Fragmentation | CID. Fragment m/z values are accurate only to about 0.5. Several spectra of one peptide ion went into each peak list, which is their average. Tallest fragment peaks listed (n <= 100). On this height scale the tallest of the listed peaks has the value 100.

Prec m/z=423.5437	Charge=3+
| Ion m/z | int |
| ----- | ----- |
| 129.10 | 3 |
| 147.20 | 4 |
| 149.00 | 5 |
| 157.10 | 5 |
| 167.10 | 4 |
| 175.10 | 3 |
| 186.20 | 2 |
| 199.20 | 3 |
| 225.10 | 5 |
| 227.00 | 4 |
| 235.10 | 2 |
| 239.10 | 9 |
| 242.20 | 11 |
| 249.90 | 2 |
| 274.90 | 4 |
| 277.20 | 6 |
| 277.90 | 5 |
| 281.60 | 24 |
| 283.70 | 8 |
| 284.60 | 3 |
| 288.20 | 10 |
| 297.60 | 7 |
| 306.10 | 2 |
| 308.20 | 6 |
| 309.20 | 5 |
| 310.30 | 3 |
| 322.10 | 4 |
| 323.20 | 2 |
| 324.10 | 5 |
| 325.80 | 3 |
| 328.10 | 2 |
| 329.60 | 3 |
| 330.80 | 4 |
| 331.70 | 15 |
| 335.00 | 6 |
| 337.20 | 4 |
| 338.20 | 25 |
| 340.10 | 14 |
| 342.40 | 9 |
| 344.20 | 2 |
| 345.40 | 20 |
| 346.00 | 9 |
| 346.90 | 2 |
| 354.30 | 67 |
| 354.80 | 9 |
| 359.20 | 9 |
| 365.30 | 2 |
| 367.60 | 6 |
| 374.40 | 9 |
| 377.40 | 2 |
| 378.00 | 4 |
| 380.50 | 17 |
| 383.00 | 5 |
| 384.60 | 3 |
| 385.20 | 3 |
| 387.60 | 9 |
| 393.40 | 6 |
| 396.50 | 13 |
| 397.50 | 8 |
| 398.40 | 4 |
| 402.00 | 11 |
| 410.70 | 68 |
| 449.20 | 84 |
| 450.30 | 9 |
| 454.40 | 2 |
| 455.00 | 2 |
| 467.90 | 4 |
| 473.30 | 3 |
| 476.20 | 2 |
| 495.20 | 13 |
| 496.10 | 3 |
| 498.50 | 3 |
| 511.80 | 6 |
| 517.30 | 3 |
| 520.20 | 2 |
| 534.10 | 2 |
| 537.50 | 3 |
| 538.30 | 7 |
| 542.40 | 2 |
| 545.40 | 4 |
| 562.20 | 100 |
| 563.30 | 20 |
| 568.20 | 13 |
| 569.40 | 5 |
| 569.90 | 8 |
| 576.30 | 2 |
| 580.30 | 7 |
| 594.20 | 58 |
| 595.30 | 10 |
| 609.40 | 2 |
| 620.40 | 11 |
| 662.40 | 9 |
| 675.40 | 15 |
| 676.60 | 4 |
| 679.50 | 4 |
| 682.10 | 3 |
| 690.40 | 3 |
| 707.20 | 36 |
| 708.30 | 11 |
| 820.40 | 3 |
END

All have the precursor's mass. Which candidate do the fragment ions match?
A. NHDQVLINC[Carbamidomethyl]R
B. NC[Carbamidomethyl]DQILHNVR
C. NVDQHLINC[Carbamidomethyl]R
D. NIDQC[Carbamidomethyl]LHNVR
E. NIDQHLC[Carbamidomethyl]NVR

Answer: A (NHDQVLINC[Carbamidomethyl]R). b and y ions matched: 18 for A, 3 for B, 16 for C, 2 for D and 4 for E.

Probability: 99%
Peaks accounted for: 175.10 y1, 449.20 y3, 562.20 y4, 281.60 y4^2, 675.40 y5, 338.20 y5^2, 387.60 y6^2, 495.20 b4, 594.20 b5, 707.20 b6, 354.30 b6^2, 820.40 b7, 410.70 b7^2, 157.10 y1-H2O, 235.10 b2-NH3, 450.30 y3 M+1, 496.10 b4 M+1, 563.30 y4 M+1, 595.30 b5 M+1, 676.60 y5 M+1, 708.30 b6 M+1